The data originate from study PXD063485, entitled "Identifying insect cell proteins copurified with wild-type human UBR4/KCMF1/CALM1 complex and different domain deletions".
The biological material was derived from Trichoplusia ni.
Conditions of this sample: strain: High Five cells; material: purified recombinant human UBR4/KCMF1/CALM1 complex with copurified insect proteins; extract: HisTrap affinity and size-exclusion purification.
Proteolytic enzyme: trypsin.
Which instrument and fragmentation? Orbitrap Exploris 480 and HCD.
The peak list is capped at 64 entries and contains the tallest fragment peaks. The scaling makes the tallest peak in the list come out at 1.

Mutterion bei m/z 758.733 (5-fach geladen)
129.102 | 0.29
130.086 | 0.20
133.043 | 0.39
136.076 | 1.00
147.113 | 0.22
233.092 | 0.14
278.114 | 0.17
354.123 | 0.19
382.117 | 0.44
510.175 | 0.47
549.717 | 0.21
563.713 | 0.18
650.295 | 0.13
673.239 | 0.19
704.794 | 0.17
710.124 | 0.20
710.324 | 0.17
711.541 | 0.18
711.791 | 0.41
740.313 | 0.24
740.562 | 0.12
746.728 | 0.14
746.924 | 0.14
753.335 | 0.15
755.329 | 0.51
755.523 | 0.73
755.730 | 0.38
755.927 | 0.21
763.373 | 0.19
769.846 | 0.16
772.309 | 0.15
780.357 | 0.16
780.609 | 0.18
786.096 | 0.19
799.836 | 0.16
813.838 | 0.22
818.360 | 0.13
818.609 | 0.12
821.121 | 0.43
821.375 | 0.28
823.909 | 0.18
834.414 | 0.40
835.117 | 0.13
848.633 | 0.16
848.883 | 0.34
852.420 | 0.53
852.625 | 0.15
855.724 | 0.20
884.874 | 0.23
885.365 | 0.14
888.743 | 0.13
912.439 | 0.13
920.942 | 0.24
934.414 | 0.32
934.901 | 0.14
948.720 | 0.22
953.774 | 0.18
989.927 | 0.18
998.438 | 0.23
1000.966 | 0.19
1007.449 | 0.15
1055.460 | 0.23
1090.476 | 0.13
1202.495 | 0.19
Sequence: C(pyrocam)THQYVC(cam)GHVC(cam)QLYC(cam)HGYDRQHLALQC(cam)SQK [more likely than not]
Neutral mass: 3788.629 Da
Peak identities: y1 at 147.113, y5 at 650.295, y6 at 763.373, y7 at 834.414, y13++ at 823.909, y14++ at 852.420, y15++ at 920.942, y16++ at 1000.966, y20+++ at 855.724, y21+++ at 888.743, b3 at 382.117, b4 at 510.175, b5 at 673.239, b6 at 772.309, b9++ at 563.713, b13++ at 813.838, y1-H2O at 129.102, y1-NH3 at 130.086, y15-NH3++ at 912.439, a3 at 354.123, p-NH3^5 at 755.329, C(cam) immonium at 133.043, Y immonium at 136.076